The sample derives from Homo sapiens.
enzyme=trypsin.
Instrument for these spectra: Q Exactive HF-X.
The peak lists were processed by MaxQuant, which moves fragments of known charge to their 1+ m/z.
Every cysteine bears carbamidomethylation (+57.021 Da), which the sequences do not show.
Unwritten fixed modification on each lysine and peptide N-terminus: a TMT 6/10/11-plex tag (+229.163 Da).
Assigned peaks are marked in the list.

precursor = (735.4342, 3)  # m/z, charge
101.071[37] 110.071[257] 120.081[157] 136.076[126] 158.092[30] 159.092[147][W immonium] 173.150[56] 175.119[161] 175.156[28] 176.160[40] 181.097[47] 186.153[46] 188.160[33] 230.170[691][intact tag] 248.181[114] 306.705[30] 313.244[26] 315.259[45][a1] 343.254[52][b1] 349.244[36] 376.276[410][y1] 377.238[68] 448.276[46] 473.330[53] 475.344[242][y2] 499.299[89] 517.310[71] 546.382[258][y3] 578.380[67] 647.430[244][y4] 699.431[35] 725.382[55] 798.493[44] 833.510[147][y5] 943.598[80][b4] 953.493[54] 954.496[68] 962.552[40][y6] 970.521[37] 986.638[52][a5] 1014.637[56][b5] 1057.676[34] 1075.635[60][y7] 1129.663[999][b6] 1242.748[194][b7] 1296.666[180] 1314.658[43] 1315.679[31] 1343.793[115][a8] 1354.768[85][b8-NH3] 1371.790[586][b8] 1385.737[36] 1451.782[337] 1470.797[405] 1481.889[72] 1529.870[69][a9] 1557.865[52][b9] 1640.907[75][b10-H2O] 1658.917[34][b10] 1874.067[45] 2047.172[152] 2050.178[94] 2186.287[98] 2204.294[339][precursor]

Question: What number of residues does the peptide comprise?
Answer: 13 residues long.

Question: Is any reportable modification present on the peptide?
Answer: No modification to report.

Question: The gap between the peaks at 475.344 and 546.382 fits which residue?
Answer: The two peaks differ by 71.038; this matches alanine (A), residue mass 71.037.

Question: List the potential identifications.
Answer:
* LKENADLEWTAVK: 99%